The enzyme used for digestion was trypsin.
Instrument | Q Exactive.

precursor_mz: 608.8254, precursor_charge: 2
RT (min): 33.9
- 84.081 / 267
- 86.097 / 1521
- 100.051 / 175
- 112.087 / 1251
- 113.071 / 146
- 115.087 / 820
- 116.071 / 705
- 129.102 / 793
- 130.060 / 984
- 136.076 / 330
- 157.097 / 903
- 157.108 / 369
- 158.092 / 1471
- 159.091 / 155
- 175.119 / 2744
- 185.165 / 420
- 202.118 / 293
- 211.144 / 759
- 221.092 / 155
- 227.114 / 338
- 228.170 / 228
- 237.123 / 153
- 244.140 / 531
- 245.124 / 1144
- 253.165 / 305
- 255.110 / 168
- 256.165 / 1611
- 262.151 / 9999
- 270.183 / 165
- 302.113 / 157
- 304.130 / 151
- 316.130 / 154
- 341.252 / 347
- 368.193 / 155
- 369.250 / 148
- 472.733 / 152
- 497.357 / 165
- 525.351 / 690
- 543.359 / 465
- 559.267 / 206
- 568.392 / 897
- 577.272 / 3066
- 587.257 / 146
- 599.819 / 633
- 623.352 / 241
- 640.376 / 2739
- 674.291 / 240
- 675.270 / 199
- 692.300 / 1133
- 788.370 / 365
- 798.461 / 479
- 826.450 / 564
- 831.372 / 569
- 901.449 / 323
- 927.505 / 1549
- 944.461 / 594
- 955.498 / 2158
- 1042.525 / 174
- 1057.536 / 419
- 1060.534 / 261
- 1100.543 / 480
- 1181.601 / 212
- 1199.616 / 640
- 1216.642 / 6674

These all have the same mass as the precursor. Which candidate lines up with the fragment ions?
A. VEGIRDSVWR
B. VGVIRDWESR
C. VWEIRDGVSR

B = VGVIRDWESR. Matched fragment ions of the b and y series: 2 for A, 12 for B and 4 for C.

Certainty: high
Fragment assignments: 86.10 (imm L/I), 112.09 (imm R-NH3), 129.10 (a2), 157.10 (b2), 157.11 (y1-H2O), 158.09 (y1-NH3), 159.09 (imm W), 175.12 (y1), 228.17 (a3), 244.14 (y2-H2O), 245.12 (y2-NH3), 256.17 (b3), 262.15 (y2), 270.18 (int(GVI)), 302.11 (int(DW)), 316.13 (int(WE)), 341.25 (a4), 369.25 (b4), 472.73 (y7-NH3++), 497.36 (a5), 525.35 (b5), 559.27 (y4-H2O), 577.27 (y4), 587.26 (int(RDWE)), 599.82 (prec-H2O++), 623.35 (b6-NH3), 640.38 (b6), 674.29 (y5-H2O), 675.27 (y5-NH3), 692.30 (y5), 798.46 (a7), 826.45 (b7), 831.37 (y6-NH3), 927.51 (a8), 944.46 (y7-NH3), 955.50 (b8), 1042.53 (b9), 1100.54 (y9-NH3), 1216.64 (prec)